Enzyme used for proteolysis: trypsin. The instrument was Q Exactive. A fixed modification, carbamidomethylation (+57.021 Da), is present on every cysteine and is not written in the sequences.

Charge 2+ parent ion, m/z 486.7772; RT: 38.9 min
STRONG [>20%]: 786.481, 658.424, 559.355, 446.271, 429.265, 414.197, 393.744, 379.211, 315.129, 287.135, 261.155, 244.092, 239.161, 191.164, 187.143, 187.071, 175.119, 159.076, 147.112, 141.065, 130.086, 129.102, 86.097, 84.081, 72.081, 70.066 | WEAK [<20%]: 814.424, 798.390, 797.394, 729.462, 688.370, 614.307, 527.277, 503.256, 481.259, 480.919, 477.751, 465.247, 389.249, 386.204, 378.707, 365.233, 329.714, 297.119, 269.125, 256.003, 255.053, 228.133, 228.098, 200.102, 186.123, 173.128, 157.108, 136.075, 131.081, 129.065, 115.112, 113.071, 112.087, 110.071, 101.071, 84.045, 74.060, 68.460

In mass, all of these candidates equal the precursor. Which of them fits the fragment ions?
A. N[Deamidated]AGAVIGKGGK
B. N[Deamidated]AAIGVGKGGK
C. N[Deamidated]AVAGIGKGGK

The answer is A, N[Deamidated]AGAVIGKGGK. Match counts for b and y ions: 17 for A, 9 for B and 11 for C.

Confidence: very high
Marked peaks: 159.076 (a2) | 129.102 (y1-H2O) | 559.355 (y6) | 446.271 (y5) | 658.424 (y7) | 72.081 (immonium V) | 84.081 (immonium K-NH3) | 187.071 (b2) | 244.092 (b3) | 315.129 (b4) | 786.481 (y9) | 393.744 (y9++) | 86.097 (immonium L/I) | 287.135 (a4) | 147.112 (y1) | 414.197 (b5) | 429.265 (y10++) | 261.155 (y3) | 130.086 (y1-NH3) | 386.204 (a5) | 186.123 (y2-H2O) | 228.133 (GAV internal) | 729.462 (y8) | 329.714 (y7++) | 101.071 (AG-CO internal) | 297.119 (b4-H2O) | 129.065 (AG internal) | 200.102 (AGA internal) | 389.249 (y4) | 527.277 (b6) | 365.233 (y8++)